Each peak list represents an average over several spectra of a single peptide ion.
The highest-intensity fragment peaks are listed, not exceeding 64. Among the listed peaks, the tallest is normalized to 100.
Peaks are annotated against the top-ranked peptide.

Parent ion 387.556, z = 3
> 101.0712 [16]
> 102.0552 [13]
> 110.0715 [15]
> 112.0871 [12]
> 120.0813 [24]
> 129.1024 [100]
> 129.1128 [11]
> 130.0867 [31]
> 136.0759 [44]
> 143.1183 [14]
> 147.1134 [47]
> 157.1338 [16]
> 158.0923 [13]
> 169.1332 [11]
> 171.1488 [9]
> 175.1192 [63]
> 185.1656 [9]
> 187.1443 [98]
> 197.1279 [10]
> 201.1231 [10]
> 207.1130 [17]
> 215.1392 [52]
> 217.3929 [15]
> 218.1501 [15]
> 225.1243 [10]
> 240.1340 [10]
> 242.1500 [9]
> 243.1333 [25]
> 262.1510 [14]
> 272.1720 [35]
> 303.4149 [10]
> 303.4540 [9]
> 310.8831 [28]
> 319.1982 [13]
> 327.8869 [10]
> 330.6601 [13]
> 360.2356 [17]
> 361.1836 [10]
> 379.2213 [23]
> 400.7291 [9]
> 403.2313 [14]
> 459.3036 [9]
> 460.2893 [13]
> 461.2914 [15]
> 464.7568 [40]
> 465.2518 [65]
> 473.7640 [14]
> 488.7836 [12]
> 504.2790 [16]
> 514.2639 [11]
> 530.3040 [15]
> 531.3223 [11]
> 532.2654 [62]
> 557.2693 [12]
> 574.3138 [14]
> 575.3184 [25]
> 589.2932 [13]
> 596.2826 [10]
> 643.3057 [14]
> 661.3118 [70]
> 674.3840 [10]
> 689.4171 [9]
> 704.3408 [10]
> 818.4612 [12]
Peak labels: 147.1134 [y1], 218.1501 [y2], 319.1982 [y3], 689.4171 [y6], 818.4612 [y7], 473.7640 [y8++], 530.3040 [y9++], 215.1392 [b2], 129.1024 [y1-H2O], 130.0867 [y1-NH3], 201.1231 [y2-NH3], 400.7291 [y7-H2O++], 464.7568 [y8-H2O++], 465.2518 [y8-NH3++], 197.1279 [b2-H2O], 187.1443 [a2], 101.0712 [imm(Q)], 102.0552 [imm(E)]
Top candidate: TLQEEKITAK 0.99
Modifications: none
Elemental formula: C50H89N13O18
Calculated mass: 1159.6449 Da
Protein's organism: Escherichia coli

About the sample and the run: The sample was sourced from Escherichia coli. Fragmentation by HCD.